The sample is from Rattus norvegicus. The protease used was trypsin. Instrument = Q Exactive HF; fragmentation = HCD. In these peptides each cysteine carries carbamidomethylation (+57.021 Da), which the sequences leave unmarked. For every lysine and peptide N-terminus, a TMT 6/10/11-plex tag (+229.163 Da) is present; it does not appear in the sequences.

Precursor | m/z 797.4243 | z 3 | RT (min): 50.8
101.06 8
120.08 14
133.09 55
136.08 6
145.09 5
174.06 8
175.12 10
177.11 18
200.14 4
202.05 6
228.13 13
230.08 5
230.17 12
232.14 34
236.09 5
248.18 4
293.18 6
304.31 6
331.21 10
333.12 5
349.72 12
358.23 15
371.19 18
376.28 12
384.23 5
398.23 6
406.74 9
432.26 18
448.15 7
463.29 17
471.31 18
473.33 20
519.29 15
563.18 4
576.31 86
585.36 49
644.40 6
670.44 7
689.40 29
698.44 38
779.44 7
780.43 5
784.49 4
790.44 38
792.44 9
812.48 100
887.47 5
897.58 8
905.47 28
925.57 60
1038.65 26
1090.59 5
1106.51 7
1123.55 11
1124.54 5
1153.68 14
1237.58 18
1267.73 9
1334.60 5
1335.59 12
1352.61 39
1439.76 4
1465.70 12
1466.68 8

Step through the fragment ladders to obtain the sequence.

Precursor m/z 797.4243 at 3+ works out to 2389.251 Da neutral mass.

With water plus a proton (19.018) as the starting point, the y ladder from the C-terminus reads:
y1 175.12: +156.10 = R
y2 232.14: +57.02 = G
y3 331.21: +99.07 = V
y4 432.26: +101.05 = T
y5 519.29: +87.03 = S
y6 576.31: +57.02 = G
y7 689.40: +113.09 = L/I
y8 790.44: +101.04 = T
y9 905.47: +115.03 = D
y ion 1237.58: +332.11 = a gap, not read here
y ion 1352.61: +115.03 = D
y ion 1465.70: +113.09 = L/I
The gap from the last y ion to the whole peptide (MH+) is 924.56, which corresponds to a gap, not read here

b-ion ladder, read starting at the N-terminus, from a single proton (1.007):
b1 358.23: +357.22 = Q with the terminal +229.16
b2 471.31: +113.08 = L/I
b3 585.36: +114.05 = N
b4 698.44: +113.08 = L/I
b5 812.48: +114.04 = N
b6 925.57: +113.09 = L/I
b7 1038.65: +113.08 = L/I
b8 1153.68: +115.03 = D
b9 1267.73: +114.05 = N

b 1267.73 plus y 905.47 differs from the neutral mass plus two protons by 218.07 = maybe A + M(+15.99), or M + S; order not shown

The steps fix QLNLNLLDN[218.07]DTLGSTVGR, where a mass stands for residues that they leave open. L stands for leucine or isoleucine, which have the same mass.

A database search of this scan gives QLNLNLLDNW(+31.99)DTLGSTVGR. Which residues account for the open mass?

218.07 = W(+31.99) (calculated 218.069)
Total: 2389.244 Da calculated, 2389.251 Da from the precursor.

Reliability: 90%
Fragment matches:
y1	175.12
LN-CO internal	200.14
LN internal	228.13
DN internal	230.08
intact tag	230.17
y2	232.14
y3	331.21
NW(+31.99) internal	333.12
b1	358.23
y4	432.26
DNW(+31.99) internal	448.15
b2	471.31
y5	519.29
DNW(+31.99)D internal	563.18
y6	576.31
b3	585.36
a4	670.44
y7	689.40
b4	698.44
a5	784.49
y8	790.44
b5	812.48
y9	905.47
b6	925.57
b7	1038.65
y10-NH3	1106.51
b8	1153.68
y11	1237.58
b9	1267.73
y12-H2O	1334.60
y12-NH3	1335.59
y12	1352.61
y13	1465.70